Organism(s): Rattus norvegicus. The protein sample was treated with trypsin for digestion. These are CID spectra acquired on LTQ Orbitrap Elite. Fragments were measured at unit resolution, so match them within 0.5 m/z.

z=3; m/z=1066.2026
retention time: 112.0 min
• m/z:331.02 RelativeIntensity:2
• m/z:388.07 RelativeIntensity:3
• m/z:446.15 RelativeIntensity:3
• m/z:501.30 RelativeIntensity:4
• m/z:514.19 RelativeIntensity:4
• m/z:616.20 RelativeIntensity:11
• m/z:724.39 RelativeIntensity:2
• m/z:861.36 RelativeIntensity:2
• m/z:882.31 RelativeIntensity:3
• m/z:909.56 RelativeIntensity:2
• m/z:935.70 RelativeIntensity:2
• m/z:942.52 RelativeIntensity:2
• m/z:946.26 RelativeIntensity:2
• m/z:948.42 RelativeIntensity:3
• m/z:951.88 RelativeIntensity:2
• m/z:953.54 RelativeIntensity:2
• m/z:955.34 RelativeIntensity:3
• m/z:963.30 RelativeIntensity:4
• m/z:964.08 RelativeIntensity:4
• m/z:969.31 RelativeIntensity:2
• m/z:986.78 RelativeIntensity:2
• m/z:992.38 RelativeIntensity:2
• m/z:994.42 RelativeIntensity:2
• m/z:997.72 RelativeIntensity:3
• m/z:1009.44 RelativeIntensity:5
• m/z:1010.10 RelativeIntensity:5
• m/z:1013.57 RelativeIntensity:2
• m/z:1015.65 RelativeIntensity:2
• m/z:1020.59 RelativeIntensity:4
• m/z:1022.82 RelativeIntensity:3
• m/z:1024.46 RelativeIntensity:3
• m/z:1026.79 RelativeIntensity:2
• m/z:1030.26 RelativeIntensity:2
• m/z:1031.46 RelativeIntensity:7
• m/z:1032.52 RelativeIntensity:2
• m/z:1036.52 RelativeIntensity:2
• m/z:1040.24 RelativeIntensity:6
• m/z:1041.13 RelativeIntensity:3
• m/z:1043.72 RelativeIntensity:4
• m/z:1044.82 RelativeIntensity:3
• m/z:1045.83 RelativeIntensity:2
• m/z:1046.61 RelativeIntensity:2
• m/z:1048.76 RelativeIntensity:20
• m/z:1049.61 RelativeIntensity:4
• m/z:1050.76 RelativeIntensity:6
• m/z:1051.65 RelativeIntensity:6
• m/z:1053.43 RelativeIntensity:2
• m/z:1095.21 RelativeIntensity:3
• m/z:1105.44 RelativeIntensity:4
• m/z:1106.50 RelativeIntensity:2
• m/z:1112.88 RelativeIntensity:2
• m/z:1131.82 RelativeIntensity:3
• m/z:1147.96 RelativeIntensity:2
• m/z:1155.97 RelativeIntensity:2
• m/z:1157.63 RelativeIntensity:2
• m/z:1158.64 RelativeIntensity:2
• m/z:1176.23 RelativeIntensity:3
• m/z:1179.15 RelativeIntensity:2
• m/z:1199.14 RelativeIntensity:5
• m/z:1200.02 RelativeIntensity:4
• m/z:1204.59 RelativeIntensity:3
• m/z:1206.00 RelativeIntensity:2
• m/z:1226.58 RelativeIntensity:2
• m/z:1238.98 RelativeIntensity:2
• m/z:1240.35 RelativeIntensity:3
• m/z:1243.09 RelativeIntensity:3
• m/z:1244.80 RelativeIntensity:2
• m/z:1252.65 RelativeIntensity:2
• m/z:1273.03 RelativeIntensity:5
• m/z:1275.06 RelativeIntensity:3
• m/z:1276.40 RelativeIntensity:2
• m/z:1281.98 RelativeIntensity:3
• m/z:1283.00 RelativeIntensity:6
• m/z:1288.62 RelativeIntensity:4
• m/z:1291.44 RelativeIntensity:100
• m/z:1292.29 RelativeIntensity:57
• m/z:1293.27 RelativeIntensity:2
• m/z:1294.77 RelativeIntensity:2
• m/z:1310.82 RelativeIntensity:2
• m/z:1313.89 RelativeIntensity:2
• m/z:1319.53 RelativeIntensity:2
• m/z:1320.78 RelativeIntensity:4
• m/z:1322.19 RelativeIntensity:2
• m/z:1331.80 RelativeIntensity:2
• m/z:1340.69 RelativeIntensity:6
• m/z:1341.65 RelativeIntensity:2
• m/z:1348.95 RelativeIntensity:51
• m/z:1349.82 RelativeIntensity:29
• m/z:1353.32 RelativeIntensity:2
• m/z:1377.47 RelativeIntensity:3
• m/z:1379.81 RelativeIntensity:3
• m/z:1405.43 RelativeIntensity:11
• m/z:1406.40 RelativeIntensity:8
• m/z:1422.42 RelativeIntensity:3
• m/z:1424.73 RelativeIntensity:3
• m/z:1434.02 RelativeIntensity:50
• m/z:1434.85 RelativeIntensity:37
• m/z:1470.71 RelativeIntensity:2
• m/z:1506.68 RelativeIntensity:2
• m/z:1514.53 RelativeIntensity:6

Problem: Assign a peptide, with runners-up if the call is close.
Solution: [Carbamidomethyl]-IC[Carbamidomethyl]GLDPSSTLGIYFEVVNQHNAPIPQGGR (90%)

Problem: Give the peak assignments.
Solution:
- b(3), 388.07
- b(4), 501.30
- y(5), 514.19
- b(5), 616.20
- y(7), 724.39
- y(19)++, 1048.76
- b(11), 1158.64
- y(22)++, 1199.14
- y(12), 1288.62
- y(24)++, 1291.44
- y(25)++, 1348.95
- y(26)++, 1405.43
- y(27)++, 1434.02

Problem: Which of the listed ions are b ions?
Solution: b3, b4, b5 and b11.